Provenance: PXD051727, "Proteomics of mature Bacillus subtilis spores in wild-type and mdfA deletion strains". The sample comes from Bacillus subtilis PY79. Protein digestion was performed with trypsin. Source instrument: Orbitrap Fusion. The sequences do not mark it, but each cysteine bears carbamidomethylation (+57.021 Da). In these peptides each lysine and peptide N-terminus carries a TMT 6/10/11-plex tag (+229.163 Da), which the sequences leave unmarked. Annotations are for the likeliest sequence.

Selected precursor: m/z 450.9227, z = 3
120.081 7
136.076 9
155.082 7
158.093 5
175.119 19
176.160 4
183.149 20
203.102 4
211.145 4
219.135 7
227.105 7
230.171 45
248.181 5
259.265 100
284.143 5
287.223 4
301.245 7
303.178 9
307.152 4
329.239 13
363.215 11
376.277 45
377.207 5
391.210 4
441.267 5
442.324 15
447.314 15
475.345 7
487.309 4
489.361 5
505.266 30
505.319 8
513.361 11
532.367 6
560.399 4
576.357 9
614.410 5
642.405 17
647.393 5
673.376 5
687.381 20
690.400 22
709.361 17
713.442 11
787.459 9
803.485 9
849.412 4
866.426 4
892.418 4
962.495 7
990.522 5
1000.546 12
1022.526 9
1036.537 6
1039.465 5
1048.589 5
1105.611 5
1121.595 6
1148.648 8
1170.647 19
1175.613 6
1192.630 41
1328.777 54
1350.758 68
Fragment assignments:
- y1 +R, 175.119
- y3 +GA, 303.178
- y7, 709.361
- y10 +LAE, 1022.526
- b1 +V, 329.239
- b2 +L, 442.324
- b3 +A, 513.361
- b4 +E, 642.405
- b5 +A, 713.442
- b8 +IAE(+21.98), 1048.589
- b9 +G, 1105.611
- y1-NH3, 158.093
- y9-NH3, 892.418
- a1, 301.245
- a4, 614.410
- p, 1350.758
- whole tag, 230.171
Possible identities:
#1 VLAEAIAEGAR with a sodium ion in place of a proton (+21.982 Da); the site is not settled (prob. 0.90)
From protein: Uncharacterized protein YhcB (yhcB, P54586); Location: 16-26